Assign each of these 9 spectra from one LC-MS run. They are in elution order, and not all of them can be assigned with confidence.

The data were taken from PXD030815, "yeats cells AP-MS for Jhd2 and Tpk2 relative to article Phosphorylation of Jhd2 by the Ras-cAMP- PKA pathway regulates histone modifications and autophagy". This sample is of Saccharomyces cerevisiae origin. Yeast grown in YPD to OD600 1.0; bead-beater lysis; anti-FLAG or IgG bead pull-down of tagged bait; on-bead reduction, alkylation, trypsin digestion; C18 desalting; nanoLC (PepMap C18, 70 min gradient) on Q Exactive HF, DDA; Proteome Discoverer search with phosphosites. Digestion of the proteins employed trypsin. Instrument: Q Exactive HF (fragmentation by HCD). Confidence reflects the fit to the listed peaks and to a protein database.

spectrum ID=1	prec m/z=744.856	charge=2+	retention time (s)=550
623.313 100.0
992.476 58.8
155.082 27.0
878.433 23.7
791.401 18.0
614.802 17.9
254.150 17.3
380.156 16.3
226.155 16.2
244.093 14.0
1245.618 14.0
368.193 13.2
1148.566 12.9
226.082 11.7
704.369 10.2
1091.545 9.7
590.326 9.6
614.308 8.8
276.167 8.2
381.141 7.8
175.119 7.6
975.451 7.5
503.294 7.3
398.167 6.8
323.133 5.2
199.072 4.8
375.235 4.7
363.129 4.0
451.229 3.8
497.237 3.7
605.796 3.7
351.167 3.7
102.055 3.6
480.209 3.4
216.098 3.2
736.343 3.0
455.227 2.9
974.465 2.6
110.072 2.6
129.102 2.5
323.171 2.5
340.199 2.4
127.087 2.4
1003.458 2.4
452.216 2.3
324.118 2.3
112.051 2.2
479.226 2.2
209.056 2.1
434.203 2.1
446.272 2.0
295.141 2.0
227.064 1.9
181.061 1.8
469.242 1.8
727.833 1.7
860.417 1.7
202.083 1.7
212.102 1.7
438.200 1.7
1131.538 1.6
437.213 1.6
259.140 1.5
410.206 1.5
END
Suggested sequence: ENPGVNSSNSGAVTR - almost certain
Mods: none
Theoretical neutral mass: 1487.6964 Da
Taxon: Saccharomyces cerevisiae
Assignments: [(623.313, "y13++"), (992.476, "y10+"), (155.082, "int PG"), (878.433, "y9+"), (791.401, "y8+"), (614.802, "y13-NH3++"), (254.150, "int PGV"), (380.156, "b4-H2O+"), (244.093, "b2+"), (1245.618, "y13+"), (368.193, "int NPGV"), (1148.566, "y12+"), (226.082, "b2-H2O+"), (704.369, "y7+"), (1091.545, "y11+"), (590.326, "y6+"), (614.308, "y13-H2O++"), (276.167, "y2+"), (381.141, "b4-NH3+"), (175.119, "y1+"), (975.451, "y10-NH3+"), (503.294, "y5+"), (398.167, "b4+"), (323.133, "b3-H2O+"), (375.235, "y3+"), (497.237, "b5+"), (102.055, "a1+"), (480.209, "b5-NH3+"), (216.098, "a2+"), (736.343, "precursor-NH3++"), (455.227, "int PGVNS"), (974.465, "y10-H2O+"), (127.087, "int PG-CO"), (324.118, "b3-NH3+"), (479.226, "b5-H2O+"), (446.272, "y4+"), (227.064, "b2-NH3+"), (469.242, "a5+"), (860.417, "y9-H2O+"), (202.083, "int NS"), (212.102, "int NP"), (1131.538, "y12-NH3+"), (259.140, "y2-NH3+")]

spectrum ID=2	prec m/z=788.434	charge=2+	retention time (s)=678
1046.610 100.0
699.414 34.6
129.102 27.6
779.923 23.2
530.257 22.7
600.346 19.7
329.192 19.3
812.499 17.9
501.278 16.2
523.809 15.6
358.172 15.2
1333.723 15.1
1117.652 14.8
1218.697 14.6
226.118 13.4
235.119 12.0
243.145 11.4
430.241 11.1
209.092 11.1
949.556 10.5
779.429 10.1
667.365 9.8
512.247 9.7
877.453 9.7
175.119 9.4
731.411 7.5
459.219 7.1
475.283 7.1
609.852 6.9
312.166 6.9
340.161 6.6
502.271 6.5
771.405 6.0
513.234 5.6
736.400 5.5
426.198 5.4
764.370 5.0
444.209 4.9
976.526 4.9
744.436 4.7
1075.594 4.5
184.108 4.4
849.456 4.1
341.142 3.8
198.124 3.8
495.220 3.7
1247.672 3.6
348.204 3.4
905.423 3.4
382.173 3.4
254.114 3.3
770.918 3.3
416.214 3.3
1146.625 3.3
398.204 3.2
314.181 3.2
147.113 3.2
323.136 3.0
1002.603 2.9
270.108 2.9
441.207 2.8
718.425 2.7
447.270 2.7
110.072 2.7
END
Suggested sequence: NKDTAPHIVVATPGR - almost certain
Mods: none
Theoretical neutral mass: 1574.8529 Da
Taxon: Saccharomyces cerevisiae
Assignments: [(1046.610, "y10+"), (699.414, "y7+"), (779.923, "precursor-NH3++"), (530.257, "b5+"), (600.346, "y6+"), (329.192, "y3+"), (812.499, "y8+"), (501.278, "y5+"), (523.809, "y10++"), (358.172, "b3+"), (1333.723, "y13+"), (1117.652, "y11+"), (1218.697, "y12+"), (226.118, "b2-NH3+"), (235.119, "int PH"), (243.145, "b2+"), (430.241, "y4+"), (949.556, "y9+"), (779.429, "precursor-H2O++"), (667.365, "y13++"), (512.247, "b5-H2O+"), (877.453, "b8+"), (175.119, "y1+"), (731.411, "y14++"), (459.219, "b4+"), (475.283, "y9++"), (609.852, "y12++"), (312.166, "y3-NH3+"), (340.161, "b3-H2O+"), (513.234, "b5-NH3+"), (764.370, "b7+"), (976.526, "b9+"), (1075.594, "b10+"), (849.456, "a8+"), (341.142, "b3-NH3+"), (1247.672, "b12+"), (348.204, "int PHI"), (416.214, "int KDTA"), (1146.625, "b11+"), (441.207, "b4-H2O+"), (447.270, "int PHIV"), (110.072, "H immonium")]

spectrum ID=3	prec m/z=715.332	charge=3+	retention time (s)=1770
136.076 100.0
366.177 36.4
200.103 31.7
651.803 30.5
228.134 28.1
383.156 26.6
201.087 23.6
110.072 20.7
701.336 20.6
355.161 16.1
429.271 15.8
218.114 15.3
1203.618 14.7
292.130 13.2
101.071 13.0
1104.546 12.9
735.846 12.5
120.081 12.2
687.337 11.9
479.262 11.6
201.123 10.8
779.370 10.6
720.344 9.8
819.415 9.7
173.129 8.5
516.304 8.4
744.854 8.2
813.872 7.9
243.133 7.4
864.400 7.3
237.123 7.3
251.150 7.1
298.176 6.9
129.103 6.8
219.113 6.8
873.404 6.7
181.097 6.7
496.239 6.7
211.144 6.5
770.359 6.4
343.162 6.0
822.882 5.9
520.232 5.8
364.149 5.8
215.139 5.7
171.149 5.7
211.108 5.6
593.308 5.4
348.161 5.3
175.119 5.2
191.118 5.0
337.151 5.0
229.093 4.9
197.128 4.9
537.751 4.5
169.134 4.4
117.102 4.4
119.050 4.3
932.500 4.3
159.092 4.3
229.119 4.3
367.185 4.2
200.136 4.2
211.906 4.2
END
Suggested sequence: DIHINWTGHGGNVSSSTYQA - almost certain
Mods: none
Theoretical neutral mass: 2142.9719 Da
Taxon: Saccharomyces cerevisiae
Assignments: [(136.076, "Y immonium"), (366.177, "b3+"), (200.103, "y2-H2O+"), (651.803, "b12++"), (228.134, "int IN"), (201.087, "y2-NH3+"), (110.072, "H immonium"), (701.336, "b13++"), (218.114, "y2+"), (292.130, "int YQ"), (101.071, "Q immonium"), (735.846, "b14-H2O++"), (479.262, "b4+"), (201.123, "a2+"), (744.854, "b14++"), (251.150, "int IH"), (873.404, "b17-H2O++"), (822.882, "b16-H2O++"), (364.149, "y3-NH3+"), (211.108, "b2-H2O+"), (593.308, "b5+"), (229.093, "int GGN"), (159.092, "W immonium"), (229.119, "b2+")]

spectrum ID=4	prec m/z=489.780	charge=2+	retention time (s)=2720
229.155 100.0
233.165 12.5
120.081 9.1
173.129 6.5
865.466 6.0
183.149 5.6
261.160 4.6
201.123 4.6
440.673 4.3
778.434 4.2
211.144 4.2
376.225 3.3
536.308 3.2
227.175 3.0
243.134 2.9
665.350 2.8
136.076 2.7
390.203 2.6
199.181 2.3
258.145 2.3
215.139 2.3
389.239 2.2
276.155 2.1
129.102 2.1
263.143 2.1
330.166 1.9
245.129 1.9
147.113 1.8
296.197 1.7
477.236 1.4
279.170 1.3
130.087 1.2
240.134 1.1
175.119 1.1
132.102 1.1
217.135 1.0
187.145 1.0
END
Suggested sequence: LSLEFLEK - almost certain
Mods: none
Theoretical neutral mass: 977.5433 Da
Taxon: Saccharomyces cerevisiae
Assignments: [(120.081, "F immonium"), (173.129, "a2+"), (865.466, "y7+"), (201.123, "b2+"), (778.434, "y6+"), (536.308, "y4+"), (665.350, "y5+"), (390.203, "int LEF"), (258.145, "y2-H2O+"), (389.239, "y3+"), (276.155, "y2+"), (129.102, "y1-H2O+"), (330.166, "int SLE"), (147.113, "y1+"), (296.197, "b3-H2O+"), (477.236, "int SLEF"), (130.087, "y1-NH3+")]

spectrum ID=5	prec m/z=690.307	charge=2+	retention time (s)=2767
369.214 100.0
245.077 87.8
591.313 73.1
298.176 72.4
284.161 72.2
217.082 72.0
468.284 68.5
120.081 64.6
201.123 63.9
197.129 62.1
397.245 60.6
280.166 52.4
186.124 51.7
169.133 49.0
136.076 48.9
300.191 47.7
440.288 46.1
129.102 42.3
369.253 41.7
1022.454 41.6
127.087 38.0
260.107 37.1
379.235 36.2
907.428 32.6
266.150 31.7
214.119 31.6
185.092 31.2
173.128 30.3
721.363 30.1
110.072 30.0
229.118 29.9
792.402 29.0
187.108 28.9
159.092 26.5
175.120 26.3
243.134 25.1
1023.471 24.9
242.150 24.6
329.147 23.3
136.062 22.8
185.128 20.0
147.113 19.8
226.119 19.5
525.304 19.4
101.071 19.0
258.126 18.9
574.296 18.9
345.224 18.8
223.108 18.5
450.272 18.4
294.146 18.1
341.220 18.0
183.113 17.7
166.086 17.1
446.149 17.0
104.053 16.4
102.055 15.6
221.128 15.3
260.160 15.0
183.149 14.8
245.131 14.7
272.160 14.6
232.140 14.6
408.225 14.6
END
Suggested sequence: DELDDAFNDVAR - almost certain
Mods: none
Theoretical neutral mass: 1378.6001 Da
Taxon: Saccharomyces cerevisiae
Assignments: [(245.077, "b2+"), (217.082, "a2+"), (120.081, "F immonium"), (1022.454, "y9+"), (907.428, "y8+"), (721.363, "y6+"), (792.402, "y7+"), (175.120, "y1+"), (574.296, "y5+"), (345.224, "y3+"), (102.055, "E immonium")]

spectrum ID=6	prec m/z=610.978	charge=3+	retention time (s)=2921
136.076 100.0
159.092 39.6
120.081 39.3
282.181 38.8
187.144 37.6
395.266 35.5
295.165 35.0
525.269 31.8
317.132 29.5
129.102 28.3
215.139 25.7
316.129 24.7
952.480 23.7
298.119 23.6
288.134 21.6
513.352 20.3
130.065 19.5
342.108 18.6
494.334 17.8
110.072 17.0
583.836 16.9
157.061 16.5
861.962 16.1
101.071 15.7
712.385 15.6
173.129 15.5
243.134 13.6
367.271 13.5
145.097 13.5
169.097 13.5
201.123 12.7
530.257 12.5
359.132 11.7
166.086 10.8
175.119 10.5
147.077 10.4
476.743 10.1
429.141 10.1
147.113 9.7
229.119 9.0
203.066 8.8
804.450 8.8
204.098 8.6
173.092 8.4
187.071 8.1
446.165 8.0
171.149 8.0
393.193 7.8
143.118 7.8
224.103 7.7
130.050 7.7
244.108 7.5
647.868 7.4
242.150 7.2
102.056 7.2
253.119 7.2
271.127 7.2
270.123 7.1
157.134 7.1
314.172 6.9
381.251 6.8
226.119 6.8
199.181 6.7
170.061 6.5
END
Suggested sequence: DKDLLQFAEQIHSMR - about even
Assignments: [(120.081, "F immonium"), (110.072, "H immonium"), (101.071, "Q immonium"), (530.257, "y4+"), (175.119, "y1+"), (393.193, "y3+"), (102.056, "E immonium"), (226.119, "b2-H2O+")]

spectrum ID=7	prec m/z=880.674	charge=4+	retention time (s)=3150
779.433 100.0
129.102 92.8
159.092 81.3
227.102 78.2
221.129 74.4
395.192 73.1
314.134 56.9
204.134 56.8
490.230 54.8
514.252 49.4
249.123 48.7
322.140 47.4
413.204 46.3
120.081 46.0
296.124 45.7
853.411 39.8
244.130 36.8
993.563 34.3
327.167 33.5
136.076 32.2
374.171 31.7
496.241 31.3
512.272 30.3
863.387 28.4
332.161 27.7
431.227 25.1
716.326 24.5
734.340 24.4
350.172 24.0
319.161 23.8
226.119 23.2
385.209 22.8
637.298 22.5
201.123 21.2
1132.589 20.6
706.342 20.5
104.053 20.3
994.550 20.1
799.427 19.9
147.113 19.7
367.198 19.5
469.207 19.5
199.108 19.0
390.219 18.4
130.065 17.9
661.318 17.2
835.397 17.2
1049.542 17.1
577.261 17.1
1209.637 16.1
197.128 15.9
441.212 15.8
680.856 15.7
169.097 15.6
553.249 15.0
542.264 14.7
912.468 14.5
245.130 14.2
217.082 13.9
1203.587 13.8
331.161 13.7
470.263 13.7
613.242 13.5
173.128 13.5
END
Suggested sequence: EEDKEFVNNMWAWDKPVVVNGEDKEIVDGK - about even
Assignments: [(129.102, "y1-H2O+"), (159.092, "W immonium"), (204.134, "y2+"), (120.081, "F immonium"), (319.161, "y3+"), (104.053, "M immonium"), (799.427, "y15++"), (147.113, "y1+"), (1049.542, "y19++"), (553.249, "b9++"), (912.468, "y17-NH3++"), (1203.587, "y11+"), (613.242, "b5-H2O+")]
Further peaks fit a co-eluting peptide: TFTVTEKPEVIDASELTPAVTTYK, charge 3, m/z 880.79; its peaks: b2+ 249.123, b3+ 350.172, y4+ 512.272, y7+ 779.433, y9+ 993.563, b10+ 1132.589, y11+ 1209.637

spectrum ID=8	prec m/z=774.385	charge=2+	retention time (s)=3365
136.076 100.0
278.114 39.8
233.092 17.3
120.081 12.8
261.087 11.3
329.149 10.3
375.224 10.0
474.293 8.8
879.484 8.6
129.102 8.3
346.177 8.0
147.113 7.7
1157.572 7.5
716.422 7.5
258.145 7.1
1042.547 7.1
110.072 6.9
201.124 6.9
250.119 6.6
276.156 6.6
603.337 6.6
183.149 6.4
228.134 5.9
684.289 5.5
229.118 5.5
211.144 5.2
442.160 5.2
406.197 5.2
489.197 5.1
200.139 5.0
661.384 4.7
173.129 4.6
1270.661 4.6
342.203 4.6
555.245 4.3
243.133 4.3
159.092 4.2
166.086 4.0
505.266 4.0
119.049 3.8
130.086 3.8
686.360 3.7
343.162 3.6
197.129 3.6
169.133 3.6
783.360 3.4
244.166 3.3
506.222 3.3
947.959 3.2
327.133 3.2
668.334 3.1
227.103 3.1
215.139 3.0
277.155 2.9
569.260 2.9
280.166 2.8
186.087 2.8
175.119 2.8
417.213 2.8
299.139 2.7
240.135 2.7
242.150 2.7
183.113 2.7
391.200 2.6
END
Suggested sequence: YNLDYYLEVVEK - almost certain
Mods: none
Theoretical neutral mass: 1546.7555 Da
Taxon: Saccharomyces cerevisiae
Assignments: [(136.076, "Y immonium"), (278.114, "b2+"), (261.087, "b2-NH3+"), (375.224, "y3+"), (474.293, "y4+"), (879.484, "y7+"), (129.102, "y1-H2O+"), (147.113, "y1+"), (1157.572, "y9+"), (716.422, "y6+"), (258.145, "y2-H2O+"), (1042.547, "y8+"), (201.124, "int LD-CO"), (250.119, "a2+"), (276.156, "y2+"), (603.337, "y5+"), (228.134, "int NL"), (229.118, "int LD"), (442.160, "int DYY"), (406.197, "int YLE"), (489.197, "b4-NH3+"), (200.139, "int NL-CO"), (1270.661, "y10+"), (342.203, "int LEV"), (555.245, "int LDYY"), (243.133, "int LE"), (505.266, "int YLEV"), (130.086, "y1-NH3+"), (343.162, "int NLD"), (506.222, "b4+"), (327.133, "int YY"), (215.139, "int LE-CO"), (277.155, "int YL"), (569.260, "int YYLE"), (299.139, "int YY-CO"), (391.200, "b3+")]

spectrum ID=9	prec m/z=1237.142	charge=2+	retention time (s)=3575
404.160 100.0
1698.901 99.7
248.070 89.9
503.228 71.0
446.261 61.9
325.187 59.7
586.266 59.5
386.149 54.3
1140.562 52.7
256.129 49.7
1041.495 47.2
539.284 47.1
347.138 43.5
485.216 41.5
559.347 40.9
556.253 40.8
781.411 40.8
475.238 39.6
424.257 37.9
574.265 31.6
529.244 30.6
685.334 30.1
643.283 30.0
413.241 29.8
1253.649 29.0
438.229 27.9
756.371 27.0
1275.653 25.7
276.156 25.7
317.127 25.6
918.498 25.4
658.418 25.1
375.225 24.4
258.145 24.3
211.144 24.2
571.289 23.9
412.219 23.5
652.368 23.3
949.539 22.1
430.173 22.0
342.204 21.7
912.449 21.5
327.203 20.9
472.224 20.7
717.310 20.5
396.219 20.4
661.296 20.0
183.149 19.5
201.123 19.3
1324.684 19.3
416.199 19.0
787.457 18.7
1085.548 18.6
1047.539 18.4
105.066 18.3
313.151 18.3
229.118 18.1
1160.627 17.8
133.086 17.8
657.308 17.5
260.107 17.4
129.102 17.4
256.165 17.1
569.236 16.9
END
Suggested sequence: SC(cam)VGVASLPLNVDLEMEVIAVEK selected as M+1 - highly likely
Mods: carbamidomethylation on C2
Theoretical neutral mass: 2471.2651 Da
Assignments: [(404.160, "b4+"), (1698.901, "y15+"), (248.070, "b2+"), (503.228, "b5+"), (446.261, "y4+"), (325.187, "int PLN"), (386.149, "b4-H2O+"), (539.284, "int PLNVD"), (347.138, "b3+"), (485.216, "b5-H2O+"), (559.347, "y5+"), (556.253, "b6-H2O+"), (424.257, "int PLNV"), (574.265, "b6+"), (643.283, "b7-H2O+"), (413.241, "int EVIA"), (756.371, "b8-H2O+"), (1275.653, "y11+"), (276.156, "y2+"), (317.127, "int C(cam)VG"), (918.498, "y8+"), (658.418, "y6+"), (375.225, "y3+"), (258.145, "y2-H2O+"), (211.144, "int LP"), (652.368, "int PLNVDL"), (342.204, "int EVI"), (327.203, "int LNV"), (661.296, "b7+"), (183.149, "int LP-CO"), (201.123, "int SL"), (416.199, "int C(cam)VGV"), (787.457, "y7+"), (1047.539, "y9+"), (229.118, "int DL"), (1160.627, "y10+"), (260.107, "int C(cam)V"), (129.102, "y1-H2O+"), (256.165, "int VGV")]